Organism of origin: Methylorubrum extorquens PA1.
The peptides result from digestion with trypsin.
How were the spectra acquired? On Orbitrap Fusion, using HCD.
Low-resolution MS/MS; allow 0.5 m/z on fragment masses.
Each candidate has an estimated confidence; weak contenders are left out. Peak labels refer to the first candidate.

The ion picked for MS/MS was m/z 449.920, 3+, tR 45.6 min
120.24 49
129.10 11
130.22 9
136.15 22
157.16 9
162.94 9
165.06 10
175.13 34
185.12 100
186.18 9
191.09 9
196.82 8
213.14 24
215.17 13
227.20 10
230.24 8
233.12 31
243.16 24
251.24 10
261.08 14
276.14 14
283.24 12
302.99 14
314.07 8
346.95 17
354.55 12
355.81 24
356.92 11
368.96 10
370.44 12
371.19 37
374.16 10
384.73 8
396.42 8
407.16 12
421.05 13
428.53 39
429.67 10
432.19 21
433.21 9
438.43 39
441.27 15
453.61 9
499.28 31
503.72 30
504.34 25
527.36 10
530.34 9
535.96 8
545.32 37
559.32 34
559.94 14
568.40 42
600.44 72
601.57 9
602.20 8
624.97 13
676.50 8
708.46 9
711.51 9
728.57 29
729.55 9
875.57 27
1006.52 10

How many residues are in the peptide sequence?
Number of residues: 11.

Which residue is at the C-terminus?
Arginine [R].

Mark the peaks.
175.13 is y1 +R; 371.19 is y3 +PV; 499.28 is y4 +K; 600.44 is y5 +T; 728.57 is y6 +Q; 875.57 is y7 +F; 438.43 is y7++; 1006.52 is y8 +M; 503.72 is y8++; 568.40 is y9++ +E; 624.97 is y10++ +L; 213.14 is b2 +VL; 157.16 is y1-H2O; 185.12 is a2; 314.07 is a3; 120.24 is immonium F; 601.57 is y5 isotope; 729.55 is y6 isotope

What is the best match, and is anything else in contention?
VLEMFQTKPVR
Probability: 0.99
Not ruled out: none found

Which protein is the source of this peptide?
HlyC/CorC family transporter (KEC54_12545, A0AAX3WPU1), residues 308 to 318 (shared; other genes: 1).

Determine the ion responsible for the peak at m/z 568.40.
You are looking at y9++ at m/z 568.40, which corresponds to the last 9 residues (EMFQTKPVR), charge 2+.

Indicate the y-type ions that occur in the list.
y1, y3, y4, y5, y6, y7, y8, y9 and y10.

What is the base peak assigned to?
mz=185.12; ion=a2; description=the first 2 residues (VL), charge 1+, minus CO